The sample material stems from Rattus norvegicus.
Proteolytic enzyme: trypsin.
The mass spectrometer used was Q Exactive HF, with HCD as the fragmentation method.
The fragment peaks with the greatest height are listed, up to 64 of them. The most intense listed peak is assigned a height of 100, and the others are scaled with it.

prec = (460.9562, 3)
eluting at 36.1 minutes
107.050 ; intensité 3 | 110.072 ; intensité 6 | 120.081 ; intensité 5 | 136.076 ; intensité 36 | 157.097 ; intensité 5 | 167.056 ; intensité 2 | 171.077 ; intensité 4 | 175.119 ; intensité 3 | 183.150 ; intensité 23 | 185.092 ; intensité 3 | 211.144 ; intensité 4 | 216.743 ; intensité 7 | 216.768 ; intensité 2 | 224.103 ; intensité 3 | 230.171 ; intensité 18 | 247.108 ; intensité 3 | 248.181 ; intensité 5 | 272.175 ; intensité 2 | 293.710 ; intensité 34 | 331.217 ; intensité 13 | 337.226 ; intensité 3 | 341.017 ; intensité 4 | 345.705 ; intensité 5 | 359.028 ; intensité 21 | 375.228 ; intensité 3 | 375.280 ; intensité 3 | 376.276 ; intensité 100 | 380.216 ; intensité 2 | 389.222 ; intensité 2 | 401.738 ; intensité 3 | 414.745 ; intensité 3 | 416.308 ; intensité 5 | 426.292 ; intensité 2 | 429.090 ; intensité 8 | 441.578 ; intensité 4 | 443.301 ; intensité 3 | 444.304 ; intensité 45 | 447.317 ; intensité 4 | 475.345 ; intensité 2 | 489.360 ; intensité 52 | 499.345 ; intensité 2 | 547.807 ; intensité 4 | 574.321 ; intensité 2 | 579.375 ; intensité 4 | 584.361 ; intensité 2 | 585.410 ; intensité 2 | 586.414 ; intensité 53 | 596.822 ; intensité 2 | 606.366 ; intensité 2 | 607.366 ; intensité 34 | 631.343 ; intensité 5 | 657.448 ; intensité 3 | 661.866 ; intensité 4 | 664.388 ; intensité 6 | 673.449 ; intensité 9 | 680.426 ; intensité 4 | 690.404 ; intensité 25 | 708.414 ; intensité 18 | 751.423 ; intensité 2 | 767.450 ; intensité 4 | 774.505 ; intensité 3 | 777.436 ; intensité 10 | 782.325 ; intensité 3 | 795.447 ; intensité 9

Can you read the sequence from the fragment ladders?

Given a precursor m/z of 460.9562 and a charge of 3+, the neutral mass equals 1379.847 Da.

Stepping through the y ions from the C-terminus, beginning from water plus a proton (19.018):
y1 376.276: +357.258 = K(+229.16)
y2 489.360: +113.084 = L/I
y3 586.414: +97.054 = P
y4 673.449: +87.035 = S
From the final y ion to the full peptide (MH+): 707.41 = a gap that this step does not resolve

b series (read from the N-terminus; start 1.007, a proton):
b1 331.217: +330.210 = T with the terminal +229.16
b2 444.304: +113.087 = L/I
b3 607.366: +163.062 = Y
b4 708.414: +101.048 = T
b5 795.447: +87.033 = S
Gap from the last b ion to MH+ - H2O: 567.40 = a gap that this step does not resolve

(tmt)-TIYTSPIK(tmt) matches; calculated mass 1379.843 Da. These steps cannot tell L from I.

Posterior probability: 99%
Marked peaks: 376.276 is y1, 586.414 is y3, 489.360 is y2, 444.304 is b2, 136.076 is immonium Y, 607.366 is b3, 293.710 is y3++, 690.404 is b4-H2O, 183.150 is internal PI-CO, 230.171 is cleaved tag, 708.414 is b4, 331.217 is b1, 777.436 is b5-H2O, 795.447 is b5, 673.449 is y4, 416.308 is a2, 157.097 is internal SP-CO, 211.144 is internal PI, 767.450 is a5, 579.375 is a3, 185.092 is internal SP, 337.226 is y4++, 426.292 is b2-H2O